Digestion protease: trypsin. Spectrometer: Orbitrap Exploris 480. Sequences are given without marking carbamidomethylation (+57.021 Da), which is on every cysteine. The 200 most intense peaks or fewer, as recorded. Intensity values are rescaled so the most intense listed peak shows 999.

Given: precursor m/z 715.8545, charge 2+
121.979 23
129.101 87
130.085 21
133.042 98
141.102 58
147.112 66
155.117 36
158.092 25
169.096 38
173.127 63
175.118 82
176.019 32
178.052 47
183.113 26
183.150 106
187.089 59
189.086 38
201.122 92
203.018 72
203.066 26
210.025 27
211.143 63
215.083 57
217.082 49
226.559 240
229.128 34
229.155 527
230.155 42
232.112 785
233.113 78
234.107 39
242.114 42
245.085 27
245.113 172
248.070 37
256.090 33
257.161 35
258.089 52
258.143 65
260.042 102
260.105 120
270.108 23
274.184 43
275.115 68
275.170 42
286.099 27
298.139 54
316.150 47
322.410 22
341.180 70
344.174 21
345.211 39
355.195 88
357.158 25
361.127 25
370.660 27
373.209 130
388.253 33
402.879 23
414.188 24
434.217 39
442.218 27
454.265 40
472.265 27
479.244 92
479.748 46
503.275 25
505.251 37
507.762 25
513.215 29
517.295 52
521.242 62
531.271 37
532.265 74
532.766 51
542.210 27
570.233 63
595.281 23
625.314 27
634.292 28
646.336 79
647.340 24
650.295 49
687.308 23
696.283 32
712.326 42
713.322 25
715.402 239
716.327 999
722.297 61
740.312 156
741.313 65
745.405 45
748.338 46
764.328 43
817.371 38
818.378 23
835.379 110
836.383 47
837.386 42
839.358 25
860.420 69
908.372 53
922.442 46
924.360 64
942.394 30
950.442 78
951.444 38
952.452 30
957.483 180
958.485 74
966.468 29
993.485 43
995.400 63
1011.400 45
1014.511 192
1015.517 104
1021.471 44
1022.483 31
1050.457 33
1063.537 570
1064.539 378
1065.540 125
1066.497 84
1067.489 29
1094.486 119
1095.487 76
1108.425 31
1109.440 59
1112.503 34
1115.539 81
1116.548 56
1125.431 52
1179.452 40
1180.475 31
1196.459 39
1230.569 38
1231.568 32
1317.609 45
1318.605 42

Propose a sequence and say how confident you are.
LSDTGPDVEEIQK
Certainty: 0.99

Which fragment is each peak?
147.112 is y1, 275.170 is y2, 388.253 is y3, 517.295 is y4, 646.336 is y5, 745.405 is y6, 373.209 is y6++, 957.483 is y8, 479.244 is y8++, 1014.511 is y9, 1230.569 is y11, 1317.609 is y12, 201.122 is b2, 316.150 is b3, 129.101 is y1-H2O, 130.085 is y1-NH3, 257.161 is y2-H2O, 258.143 is y2-NH3, 183.113 is b2-H2O, 298.139 is b3-H2O, 173.127 is a2, 479.748 is y8++ 13C, 647.340 is y5 13C, 958.485 is y8 13C, 1015.517 is y9 13C, 1231.568 is y11 13C, 1318.605 is y12 13C

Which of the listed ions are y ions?
y1, y2, y3, y4, y5, y6, y8, y9, y11 and y12.

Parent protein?
Diguanylate cyclase (GGDEF) domain-containing protein (Ferpe_0785, H9UBK9), residues 596 to 608.

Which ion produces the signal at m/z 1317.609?
The annotation at m/z 1317.609 is y12, which stands for the last 12 residues (SDTGPDVEEIQK), charge 1+.